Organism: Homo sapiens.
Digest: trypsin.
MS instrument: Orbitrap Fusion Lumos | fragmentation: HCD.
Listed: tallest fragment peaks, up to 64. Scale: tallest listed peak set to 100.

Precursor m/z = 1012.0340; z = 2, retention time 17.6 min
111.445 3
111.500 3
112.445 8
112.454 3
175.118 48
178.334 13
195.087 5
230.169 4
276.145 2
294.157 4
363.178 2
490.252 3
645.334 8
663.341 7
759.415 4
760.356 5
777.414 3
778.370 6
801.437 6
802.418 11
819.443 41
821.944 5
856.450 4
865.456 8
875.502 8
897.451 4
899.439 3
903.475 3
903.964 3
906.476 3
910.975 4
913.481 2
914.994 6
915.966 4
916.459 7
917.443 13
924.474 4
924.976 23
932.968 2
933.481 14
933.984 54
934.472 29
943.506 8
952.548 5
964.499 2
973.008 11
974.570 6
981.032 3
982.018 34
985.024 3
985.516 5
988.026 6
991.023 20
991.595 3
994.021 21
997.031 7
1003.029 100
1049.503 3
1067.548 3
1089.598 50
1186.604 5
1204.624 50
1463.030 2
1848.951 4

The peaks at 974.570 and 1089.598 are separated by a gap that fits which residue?
Delta = 115.028; match: aspartate (D) (residue mass 115.027).

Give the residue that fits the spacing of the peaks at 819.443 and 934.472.
The difference is 115.029, which corresponds to aspartate (D), residue mass 115.027.

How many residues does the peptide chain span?
Its length is 17 residues.

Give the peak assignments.
175.12 y1
195.09 b2
230.17 whole tag
276.15 b3-H2O
294.16 b3
363.18 b4-H2O
801.44 y8-H2O
802.42 y8-NH3
819.44 y8
821.94 y13++
856.45 y14-H2O++
865.46 y14++
875.50 b6
906.48 y15-NH3++
914.99 y15++
915.97 b16-H2O++
916.46 y9-H2O
917.44 y9-NH3
924.98 b16++
934.47 y9
943.51 y16++
974.57 b7
1003.03 prec-H2O++
1049.50 y10
1089.60 b8
1186.60 b9-H2O
1204.62 b9
1848.95 b16

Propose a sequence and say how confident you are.
HGVSHK(tmt)VDDSSGSIGRR
Estimated probability: 99%

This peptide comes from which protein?
Glycine--tRNA ligase (GARS1, P41250), residues 641 to 657.

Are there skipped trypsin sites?
The chain stayed uncut after K6 and R16, which makes 2.

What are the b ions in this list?
b2, b3, b6, b7, b8, b9 and b16.

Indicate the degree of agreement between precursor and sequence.
Theoretical m/z 1012.0352; mass error -1.2 ppm.